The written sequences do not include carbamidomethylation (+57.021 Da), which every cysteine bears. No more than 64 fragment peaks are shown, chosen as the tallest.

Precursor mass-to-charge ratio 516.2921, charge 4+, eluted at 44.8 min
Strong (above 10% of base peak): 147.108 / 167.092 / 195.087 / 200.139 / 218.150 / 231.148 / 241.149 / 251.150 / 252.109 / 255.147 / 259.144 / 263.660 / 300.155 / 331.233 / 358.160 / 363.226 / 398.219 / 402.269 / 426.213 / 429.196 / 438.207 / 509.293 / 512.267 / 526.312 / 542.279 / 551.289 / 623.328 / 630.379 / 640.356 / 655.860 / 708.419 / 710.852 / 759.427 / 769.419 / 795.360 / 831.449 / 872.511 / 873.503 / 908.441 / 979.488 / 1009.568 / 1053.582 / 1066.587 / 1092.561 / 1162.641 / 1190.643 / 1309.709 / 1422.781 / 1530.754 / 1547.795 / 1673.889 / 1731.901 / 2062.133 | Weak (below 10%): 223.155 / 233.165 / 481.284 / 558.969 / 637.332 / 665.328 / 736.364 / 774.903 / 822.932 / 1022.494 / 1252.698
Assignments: {"167.092": "internal-GH-CO", "195.087": "internal-GH", "200.139": "y_2-H2O", "218.150": "y_2", "223.155": "internal-IH-CO", "251.150": "internal-IH", "252.109": "internal-HN", "255.147": "b_4-NH3++", "259.144": "b_2-NH3", "263.660": "b_4++", "300.155": "internal-DIA", "331.233": "y_3", "358.160": "internal-IED", "398.219": "internal-FIH", "402.269": "y_4", "429.196": "internal-EDIA", "509.293": "b_4-NH3", "526.312": "b_4", "623.328": "b_5-NH3", "630.379": "y_6", "640.356": "b_5", "759.427": "y_7", "872.511": "y_8", "1009.568": "y_9", "1053.582": "b_10", "1066.587": "y_10", "1162.641": "a_11", "1190.643": "b_11", "1252.698": "y_12", "1309.709": "y_13", "1422.781": "y_14", "1530.754": "b_14-NH3", "1547.795": "b_14", "1673.889": "y_16", "1731.901": "b_16", "2062.133": "prec"}
Top candidate: KFIHNLGSVGHIEDIAIAK (0.99)
Calculated monoisotopic mass: 2061.1371 Da | Precursor error: +1.1 ppm | Matched intensity: 72% | Bond coverage: 14 of 18 | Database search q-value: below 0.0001 | Source protein: Glucosamine 6-phosphate N-acetyltransferase (SMACR_06815, A0A8S8ZI87) | Residues: 97-115 | Protein's organism: Sordaria macrospora | Neutral mass: 2061.139 Da

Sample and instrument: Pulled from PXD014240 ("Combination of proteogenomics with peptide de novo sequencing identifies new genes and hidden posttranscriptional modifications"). Organism of origin: Sordaria macrospora. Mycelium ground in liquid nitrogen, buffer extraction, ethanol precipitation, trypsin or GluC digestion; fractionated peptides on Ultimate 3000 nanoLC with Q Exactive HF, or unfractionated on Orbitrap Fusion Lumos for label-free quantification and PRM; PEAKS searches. Conditions of this sample: strain: R19027 (wild type); genotype: wild type; genome: PRJNA391581; material: mycelium; time: 7 days; medium: BMM liquid medium; method: trypsin digestion, pH 8. The protease here was trypsin.